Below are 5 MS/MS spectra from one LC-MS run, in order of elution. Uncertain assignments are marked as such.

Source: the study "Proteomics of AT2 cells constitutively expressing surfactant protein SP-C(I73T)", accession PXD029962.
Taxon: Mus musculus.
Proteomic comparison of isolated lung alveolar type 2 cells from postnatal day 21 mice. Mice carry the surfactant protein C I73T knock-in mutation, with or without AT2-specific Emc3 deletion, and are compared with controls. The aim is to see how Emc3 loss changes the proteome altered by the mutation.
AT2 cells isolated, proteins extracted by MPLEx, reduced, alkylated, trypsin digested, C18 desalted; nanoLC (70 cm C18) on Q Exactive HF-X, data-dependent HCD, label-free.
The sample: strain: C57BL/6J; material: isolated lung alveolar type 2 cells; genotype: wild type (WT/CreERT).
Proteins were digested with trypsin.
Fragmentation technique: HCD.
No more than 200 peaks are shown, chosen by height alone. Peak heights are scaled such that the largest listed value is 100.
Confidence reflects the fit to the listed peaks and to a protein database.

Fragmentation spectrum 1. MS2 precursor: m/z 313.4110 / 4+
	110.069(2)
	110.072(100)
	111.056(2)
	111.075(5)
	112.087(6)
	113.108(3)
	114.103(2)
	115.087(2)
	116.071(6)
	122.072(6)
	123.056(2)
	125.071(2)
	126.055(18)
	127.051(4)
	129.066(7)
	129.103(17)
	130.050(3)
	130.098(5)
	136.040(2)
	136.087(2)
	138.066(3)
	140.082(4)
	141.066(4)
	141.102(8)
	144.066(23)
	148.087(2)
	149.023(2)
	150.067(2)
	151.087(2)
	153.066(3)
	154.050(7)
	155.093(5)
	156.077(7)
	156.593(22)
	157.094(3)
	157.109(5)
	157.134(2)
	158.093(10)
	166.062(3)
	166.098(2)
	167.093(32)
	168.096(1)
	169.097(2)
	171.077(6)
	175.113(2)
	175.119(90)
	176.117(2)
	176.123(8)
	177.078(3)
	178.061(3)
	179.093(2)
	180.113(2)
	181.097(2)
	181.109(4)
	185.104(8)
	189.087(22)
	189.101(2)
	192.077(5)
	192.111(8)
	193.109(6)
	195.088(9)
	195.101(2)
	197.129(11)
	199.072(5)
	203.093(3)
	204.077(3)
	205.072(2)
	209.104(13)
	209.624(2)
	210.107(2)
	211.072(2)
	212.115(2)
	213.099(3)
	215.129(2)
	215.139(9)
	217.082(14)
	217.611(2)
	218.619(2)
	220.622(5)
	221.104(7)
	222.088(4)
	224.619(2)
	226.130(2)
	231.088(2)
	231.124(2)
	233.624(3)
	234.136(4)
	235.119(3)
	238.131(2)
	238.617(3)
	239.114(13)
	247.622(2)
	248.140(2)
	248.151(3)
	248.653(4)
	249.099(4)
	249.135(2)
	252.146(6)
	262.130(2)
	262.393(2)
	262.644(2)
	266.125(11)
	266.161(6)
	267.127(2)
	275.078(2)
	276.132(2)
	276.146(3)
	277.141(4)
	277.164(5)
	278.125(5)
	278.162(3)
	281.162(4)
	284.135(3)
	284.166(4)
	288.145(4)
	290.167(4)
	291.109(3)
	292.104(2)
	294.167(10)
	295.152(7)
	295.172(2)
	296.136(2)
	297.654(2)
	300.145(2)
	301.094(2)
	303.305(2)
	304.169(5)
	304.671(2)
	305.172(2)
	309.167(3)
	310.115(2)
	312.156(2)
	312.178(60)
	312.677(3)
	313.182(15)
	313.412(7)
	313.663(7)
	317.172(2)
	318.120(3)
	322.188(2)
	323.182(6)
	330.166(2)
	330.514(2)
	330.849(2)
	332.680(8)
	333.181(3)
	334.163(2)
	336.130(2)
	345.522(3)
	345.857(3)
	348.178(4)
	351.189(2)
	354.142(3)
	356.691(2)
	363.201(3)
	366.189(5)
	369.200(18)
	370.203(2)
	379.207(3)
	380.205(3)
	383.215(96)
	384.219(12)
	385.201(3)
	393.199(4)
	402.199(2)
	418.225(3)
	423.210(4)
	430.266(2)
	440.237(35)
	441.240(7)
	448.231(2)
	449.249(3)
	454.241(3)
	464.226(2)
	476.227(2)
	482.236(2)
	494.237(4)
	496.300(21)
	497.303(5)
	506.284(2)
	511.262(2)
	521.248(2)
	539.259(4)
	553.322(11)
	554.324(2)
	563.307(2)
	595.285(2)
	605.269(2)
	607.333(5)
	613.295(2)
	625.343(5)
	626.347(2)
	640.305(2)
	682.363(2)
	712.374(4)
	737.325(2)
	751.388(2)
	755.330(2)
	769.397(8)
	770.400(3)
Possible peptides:
1. DTHK[Carbamidomethyl]SEIAHR	65%
Fragment annotation: imm(H) 110.072, imm(H) 13C 111.075, imm(R-NH3) 112.087, y2(2+) 156.593, y2(2+) 13C 157.094, y1-H2O 157.109, y1-NH3 158.093, y1 175.119, y1 13C 176.123, AH-CO internal 181.109, a2 189.087, y3(2+) 192.111, b2-H2O 199.072, AH internal 209.104, AH internal 13C 210.107, b2 217.082, TH-H2O internal 221.104, y6(3+) 238.131, TH internal 239.114, y4(2+) 248.653, y2-H2O 294.167, y2-NH3 295.152, y2-H2O 13C 295.172, y5-H2O(2+) 304.169, y5-H2O(2+) 13C 304.671, SEI-H2O internal 312.156, prec(4+) 313.412, prec(4+) 13C 313.663, IAH internal 322.188, HK[Carbamidomethyl] internal 323.182, SEI internal 330.166, b3-H2O 336.130, y8(3+) 345.522, y8(3+) 13C 345.857, y6-NH3(2+) 348.178, b3 354.142, y6(2+) 356.691, y3-NH3 366.189, y9(3+) 379.207, y3 383.215, y3 13C 384.219, K[Carbamidomethyl]SE internal 402.199, y7(2+) 449.249, y4 496.300, y4 13C 497.303, a4 511.262, b4-H2O 521.248, b4 539.259, y5-H2O 607.333, y5 625.343, y5 13C 626.347, y6 712.374, b6-H2O 737.325, b6 755.330

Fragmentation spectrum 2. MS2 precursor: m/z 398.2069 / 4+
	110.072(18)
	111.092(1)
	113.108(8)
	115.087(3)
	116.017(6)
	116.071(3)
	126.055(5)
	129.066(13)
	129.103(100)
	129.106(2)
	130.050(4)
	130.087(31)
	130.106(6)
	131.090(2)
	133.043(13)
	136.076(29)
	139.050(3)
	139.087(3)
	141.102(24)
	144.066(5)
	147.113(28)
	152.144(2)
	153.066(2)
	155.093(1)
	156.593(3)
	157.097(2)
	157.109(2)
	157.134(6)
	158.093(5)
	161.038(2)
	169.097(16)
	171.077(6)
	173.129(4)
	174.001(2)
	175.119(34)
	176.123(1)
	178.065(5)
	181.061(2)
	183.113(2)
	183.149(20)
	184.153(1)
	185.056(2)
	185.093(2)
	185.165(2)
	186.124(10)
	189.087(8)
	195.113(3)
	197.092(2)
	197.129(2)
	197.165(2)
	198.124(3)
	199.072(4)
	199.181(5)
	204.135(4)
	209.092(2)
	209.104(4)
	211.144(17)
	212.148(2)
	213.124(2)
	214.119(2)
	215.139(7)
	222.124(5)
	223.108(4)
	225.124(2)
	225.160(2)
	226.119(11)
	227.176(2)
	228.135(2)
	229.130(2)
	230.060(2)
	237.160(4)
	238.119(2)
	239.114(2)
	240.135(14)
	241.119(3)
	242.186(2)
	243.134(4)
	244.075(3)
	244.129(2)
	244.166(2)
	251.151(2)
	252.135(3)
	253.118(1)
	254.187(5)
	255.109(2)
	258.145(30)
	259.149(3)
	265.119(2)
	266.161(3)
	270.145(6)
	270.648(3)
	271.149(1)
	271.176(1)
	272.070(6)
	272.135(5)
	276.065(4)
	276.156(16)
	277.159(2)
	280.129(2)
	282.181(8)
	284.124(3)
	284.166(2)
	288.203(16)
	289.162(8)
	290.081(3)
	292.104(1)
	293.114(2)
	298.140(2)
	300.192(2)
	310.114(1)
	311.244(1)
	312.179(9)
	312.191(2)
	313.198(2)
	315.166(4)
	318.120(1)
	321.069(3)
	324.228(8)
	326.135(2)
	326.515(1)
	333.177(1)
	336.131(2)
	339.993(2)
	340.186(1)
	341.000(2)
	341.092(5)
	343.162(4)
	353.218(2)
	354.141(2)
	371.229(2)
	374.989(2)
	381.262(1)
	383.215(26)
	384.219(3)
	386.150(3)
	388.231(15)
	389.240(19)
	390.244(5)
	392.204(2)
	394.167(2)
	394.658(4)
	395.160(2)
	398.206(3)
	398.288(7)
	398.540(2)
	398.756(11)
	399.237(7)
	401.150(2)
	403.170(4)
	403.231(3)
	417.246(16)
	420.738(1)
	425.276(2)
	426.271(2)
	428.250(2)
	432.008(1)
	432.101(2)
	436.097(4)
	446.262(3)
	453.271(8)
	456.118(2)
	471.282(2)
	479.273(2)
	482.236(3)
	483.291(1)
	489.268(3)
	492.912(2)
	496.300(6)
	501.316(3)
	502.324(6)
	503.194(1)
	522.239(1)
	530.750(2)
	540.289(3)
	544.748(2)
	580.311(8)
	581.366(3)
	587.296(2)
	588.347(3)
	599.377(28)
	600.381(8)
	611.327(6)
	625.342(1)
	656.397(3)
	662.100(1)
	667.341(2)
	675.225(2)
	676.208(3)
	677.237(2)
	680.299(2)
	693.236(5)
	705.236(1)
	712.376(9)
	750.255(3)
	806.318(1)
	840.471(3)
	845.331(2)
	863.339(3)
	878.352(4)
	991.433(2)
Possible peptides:
1. [Carbamidomethyl]-LKEC[Carbamidomethyl]C[Carbamidomethyl]DKPLLEK	55%
2. LK[Carbamidomethyl]EC[Carbamidomethyl]C[Carbamidomethyl]DKPLLEK	10%
The site of the modification is ambiguous.
Fragment annotation, assuming the first: y1-H2O 129.103, y1-NH3 130.087, y1-NH3 13C 131.090, imm(C(cam)) 133.043, b2-H2O(2+) 141.102, y1 147.113, y2-H2O 258.145, y2-H2O 13C 259.149, y2 276.156, y2 13C 277.159, b2-NH3 282.181, y5(2+) 300.192, PLL internal 324.228, y3-H2O 371.229, y3 389.240, y3 13C 390.244, prec(4+) 398.206, b3 428.250, C[Carbamidomethyl]C[Carbamidomethyl]D internal 436.097, PLLE internal 453.271, y4 502.324, b8(2+) 544.748, y5-H2O 581.366, y5 599.377, y5 13C 600.381, b6-H2O 845.331, b6 863.339, b7 991.433

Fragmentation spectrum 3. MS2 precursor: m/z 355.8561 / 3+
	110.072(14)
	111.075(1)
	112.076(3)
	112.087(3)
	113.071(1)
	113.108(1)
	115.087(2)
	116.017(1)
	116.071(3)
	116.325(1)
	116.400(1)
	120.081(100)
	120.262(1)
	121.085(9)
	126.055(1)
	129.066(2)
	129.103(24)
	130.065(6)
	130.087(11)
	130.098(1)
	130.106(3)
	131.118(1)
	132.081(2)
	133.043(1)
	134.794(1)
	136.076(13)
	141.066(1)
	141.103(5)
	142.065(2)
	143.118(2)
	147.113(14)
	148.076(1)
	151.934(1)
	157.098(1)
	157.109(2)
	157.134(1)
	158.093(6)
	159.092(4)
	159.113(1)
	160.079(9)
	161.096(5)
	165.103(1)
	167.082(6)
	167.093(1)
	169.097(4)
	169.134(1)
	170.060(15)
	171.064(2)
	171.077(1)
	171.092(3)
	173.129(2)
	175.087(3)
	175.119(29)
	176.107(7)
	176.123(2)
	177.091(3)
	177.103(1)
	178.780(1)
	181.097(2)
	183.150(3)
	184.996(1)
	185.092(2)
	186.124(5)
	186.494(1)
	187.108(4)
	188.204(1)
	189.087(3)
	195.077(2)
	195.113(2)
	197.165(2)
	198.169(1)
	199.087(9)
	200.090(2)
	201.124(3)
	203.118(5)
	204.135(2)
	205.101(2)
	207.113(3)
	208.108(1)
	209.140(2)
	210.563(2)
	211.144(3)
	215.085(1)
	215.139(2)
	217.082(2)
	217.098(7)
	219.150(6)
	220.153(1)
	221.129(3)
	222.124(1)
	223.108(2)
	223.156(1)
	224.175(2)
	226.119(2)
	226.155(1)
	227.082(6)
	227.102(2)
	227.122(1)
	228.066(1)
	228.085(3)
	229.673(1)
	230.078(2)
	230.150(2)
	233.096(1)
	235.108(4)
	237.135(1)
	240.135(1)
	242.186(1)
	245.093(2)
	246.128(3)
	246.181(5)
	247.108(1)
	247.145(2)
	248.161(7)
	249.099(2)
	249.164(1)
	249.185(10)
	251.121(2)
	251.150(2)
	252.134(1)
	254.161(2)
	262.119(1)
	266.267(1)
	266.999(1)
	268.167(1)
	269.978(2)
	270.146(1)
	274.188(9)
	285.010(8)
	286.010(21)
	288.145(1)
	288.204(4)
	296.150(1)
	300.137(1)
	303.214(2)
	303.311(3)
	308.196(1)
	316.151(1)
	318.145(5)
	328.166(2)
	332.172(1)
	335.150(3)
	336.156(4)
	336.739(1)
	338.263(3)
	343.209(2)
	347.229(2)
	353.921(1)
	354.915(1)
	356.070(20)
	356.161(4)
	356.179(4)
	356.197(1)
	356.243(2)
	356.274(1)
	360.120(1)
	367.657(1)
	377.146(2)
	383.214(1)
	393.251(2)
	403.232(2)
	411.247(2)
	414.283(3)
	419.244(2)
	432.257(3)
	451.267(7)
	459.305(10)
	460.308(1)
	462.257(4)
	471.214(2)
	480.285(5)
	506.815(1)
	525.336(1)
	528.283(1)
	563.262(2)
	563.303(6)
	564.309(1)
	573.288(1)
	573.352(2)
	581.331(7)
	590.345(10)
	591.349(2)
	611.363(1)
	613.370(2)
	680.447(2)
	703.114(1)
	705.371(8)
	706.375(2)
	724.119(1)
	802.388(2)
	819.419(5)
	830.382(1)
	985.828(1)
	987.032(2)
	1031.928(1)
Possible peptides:
1. VFNDMK[Carbamidomethyl]VR	75%
Fragment annotation: imm(R-NH3) 112.087, imm(F) 120.081, imm(F) 13C 121.085, y1-H2O 157.109, y1-NH3 158.093, y1 175.119, y1 13C 176.123, a2 219.150, a2 13C 220.153, b2 247.145, y2 274.188, FND internal 377.146, y3 459.305, y3 13C 460.308, y4 590.345, y4 13C 591.349, y5 705.371, y5 13C 706.375, y6-NH3 802.388, y6 819.419

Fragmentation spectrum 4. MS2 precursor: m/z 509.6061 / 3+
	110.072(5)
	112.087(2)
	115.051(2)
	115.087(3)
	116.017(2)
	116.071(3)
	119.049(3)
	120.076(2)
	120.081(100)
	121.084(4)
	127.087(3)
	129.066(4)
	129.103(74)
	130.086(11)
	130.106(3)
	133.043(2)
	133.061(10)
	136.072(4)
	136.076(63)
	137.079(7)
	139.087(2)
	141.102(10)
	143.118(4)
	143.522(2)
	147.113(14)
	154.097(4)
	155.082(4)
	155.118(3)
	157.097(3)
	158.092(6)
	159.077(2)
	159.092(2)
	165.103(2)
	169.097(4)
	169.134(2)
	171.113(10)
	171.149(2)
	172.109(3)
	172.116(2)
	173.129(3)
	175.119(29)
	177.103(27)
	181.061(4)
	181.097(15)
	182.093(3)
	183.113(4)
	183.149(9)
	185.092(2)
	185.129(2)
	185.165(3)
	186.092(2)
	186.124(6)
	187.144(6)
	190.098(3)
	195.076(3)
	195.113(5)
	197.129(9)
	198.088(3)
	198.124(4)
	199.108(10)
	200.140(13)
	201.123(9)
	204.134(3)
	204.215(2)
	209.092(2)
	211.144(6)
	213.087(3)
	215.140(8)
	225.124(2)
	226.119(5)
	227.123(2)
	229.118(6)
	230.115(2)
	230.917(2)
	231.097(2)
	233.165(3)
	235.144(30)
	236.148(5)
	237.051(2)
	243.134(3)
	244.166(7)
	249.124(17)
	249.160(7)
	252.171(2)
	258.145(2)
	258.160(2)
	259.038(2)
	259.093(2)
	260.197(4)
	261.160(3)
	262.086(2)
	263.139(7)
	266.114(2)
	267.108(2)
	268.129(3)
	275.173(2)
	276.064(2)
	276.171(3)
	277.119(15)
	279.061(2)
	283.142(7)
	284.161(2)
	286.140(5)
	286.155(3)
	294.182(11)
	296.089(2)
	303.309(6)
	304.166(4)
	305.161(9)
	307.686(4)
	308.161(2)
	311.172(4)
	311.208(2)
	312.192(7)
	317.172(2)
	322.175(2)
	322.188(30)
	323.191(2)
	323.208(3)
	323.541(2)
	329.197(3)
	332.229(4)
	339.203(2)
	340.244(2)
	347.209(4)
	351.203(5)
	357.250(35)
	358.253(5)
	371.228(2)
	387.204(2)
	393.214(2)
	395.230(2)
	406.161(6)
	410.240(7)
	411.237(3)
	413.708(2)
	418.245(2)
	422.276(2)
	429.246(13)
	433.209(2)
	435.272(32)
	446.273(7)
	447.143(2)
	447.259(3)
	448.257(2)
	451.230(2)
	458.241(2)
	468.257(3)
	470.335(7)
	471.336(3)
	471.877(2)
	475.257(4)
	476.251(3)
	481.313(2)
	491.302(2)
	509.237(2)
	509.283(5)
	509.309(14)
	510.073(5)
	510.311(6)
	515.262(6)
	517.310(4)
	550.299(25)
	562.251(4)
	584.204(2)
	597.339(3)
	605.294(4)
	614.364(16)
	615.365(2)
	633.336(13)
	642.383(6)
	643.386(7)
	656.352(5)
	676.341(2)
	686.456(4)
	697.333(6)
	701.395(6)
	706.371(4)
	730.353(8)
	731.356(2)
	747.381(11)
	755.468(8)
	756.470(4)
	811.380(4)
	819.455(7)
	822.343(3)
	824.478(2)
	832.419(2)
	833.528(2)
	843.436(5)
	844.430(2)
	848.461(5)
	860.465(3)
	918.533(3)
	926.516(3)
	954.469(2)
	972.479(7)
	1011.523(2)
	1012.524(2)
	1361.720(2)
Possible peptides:
1. GFPTIYFSPANK[Carbamidomethyl]K	75%
Fragment annotation: imm(F) 120.081, imm(F) 13C 121.084, y1-H2O 129.103, y1-NH3 130.086, y1-H2O 13C 130.106, imm(Y) 136.076, imm(Y) 13C 137.079, y1 147.113, a2 177.103, PAN internal 283.142, PTI-H2O internal 294.182, y5(2+) 307.686, PTI internal 312.192, y2 332.229, y6(2+) 351.203, y3-NH3 429.246, y3 446.273, PANK[Carbamidomethyl] internal 468.257, PTIY internal 475.257, y4 517.310, y5-NH3 597.339, y5 614.364, y5 13C 615.365, y6 701.395, y7 848.461, y8 1011.523, y8 13C 1012.524

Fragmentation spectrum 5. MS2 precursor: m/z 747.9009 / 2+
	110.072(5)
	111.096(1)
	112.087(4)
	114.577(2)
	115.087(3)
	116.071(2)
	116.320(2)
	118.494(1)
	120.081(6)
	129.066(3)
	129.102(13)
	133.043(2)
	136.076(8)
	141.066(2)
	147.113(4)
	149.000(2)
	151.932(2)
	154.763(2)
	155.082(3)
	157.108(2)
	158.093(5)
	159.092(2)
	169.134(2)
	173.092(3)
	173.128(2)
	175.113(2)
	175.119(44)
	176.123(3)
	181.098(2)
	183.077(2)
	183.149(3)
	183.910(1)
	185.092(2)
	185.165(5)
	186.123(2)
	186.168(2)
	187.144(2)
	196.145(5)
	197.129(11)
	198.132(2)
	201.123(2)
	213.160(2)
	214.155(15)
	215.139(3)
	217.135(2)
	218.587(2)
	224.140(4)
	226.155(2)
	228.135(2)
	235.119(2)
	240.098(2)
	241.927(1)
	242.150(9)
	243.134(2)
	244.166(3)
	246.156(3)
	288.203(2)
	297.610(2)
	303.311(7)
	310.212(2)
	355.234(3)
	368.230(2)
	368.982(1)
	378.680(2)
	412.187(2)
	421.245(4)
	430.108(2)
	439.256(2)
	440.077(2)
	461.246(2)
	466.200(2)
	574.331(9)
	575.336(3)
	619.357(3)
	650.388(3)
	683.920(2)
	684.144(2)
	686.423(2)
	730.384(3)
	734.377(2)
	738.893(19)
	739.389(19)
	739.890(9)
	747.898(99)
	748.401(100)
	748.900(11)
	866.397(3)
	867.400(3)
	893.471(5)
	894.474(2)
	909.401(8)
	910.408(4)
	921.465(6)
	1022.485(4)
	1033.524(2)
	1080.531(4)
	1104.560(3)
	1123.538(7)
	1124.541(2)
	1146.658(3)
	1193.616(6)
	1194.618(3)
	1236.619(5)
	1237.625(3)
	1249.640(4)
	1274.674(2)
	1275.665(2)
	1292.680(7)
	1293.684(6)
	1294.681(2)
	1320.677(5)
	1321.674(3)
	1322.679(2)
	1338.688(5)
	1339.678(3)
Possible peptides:
1. QLLTLSNELSQAR plus a sodium ion in place of a proton (+21.982 Da), site not determined	90%
Protein's organism: Mus musculus
Fragment annotation: imm(R-NH3) 112.087, y1-H2O 157.108, y1-NH3 158.093, LS-CO internal 173.128, y1 175.119, y1 13C 176.123, LT-CO internal 187.144, LT-H2O internal 197.129, LT-H2O internal 13C 198.132, LS internal 201.123, a2 214.155, LT internal 215.139, b2-H2O 224.140, b2 242.150, y2 246.156, b3 355.234, b4-NH3 439.256, y4 461.246, y5 574.331, y5 13C 575.336, prec-H2O(2+) 738.893, prec-NH3(2+) 739.389, prec-NH3(2+) 13C 739.890, prec(2+) 747.898, prec(2+) 13C 748.401, prec(2+) 13C2 748.900, a8 893.471, a8 13C 894.474, y8-NH3 909.401, y8-NH3 13C 910.408, b8 921.465, y9-NH3 1022.485, b10-NH3 1104.560, y10-NH3 1123.538, y10-NH3 13C 1124.541, y11-NH3 1236.619, y11-NH3 13C 1237.625, b11 1249.640, a12 1292.680, a12 13C 1293.684, a12 13C2 1294.681, b12 1320.677, b12 13C 1321.674, b12 13C2 1322.679